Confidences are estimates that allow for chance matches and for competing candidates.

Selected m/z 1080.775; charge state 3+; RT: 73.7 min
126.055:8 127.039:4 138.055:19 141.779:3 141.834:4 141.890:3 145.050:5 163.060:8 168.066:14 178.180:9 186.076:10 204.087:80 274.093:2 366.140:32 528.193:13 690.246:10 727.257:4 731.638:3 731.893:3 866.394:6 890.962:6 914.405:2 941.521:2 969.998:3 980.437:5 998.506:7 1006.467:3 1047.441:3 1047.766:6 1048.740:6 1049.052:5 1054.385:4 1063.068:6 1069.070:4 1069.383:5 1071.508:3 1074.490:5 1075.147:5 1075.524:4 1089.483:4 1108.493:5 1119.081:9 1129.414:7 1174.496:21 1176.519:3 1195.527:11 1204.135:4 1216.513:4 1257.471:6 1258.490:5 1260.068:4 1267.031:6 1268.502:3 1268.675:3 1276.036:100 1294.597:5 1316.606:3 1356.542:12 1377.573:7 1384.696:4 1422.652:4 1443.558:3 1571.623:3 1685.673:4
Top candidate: DEGDYFC[+57.0215]ELQVSGANPMSSN[+892.3172]K, 0.90
Mods: carbamidomethylation on C7 and an N-glycan of composition HexNAc2Hex3 on N20; Calculated mass: 3239.2905 Da; Matched intensity: 60%; Backbone bonds with an ion: 6 of 20; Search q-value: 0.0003; Organism: Mus musculus; Residues the ladder does not order: D1-F6, C7-L9, S12-A14, P16-K21
Matched peaks:
727.257	b(6)+
1129.414	b(9)+
1257.471	b(10)+
1356.542	b(11)+
1571.623	b(14)+
1685.673	b(15)+
1074.490	y(11)-NH3+
138.055	HexNAc fragment
168.066	HexNAc-2H2O
186.076	HexNAc-H2O
204.087	HexNAc
366.140	HexHexNAc
528.193	Hex2HexNAc
1174.496	Y0++
1276.036	Y1++
1377.573	Y2++

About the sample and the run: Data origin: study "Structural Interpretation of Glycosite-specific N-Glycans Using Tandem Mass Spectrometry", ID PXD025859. Sample details: organism: Mus musculus; material: brain; treatment: hexosaminidase. Proteins were proteolysed with trypsin. Recorded with HCD fragmentation (instrument: Orbitrap Fusion Lumos).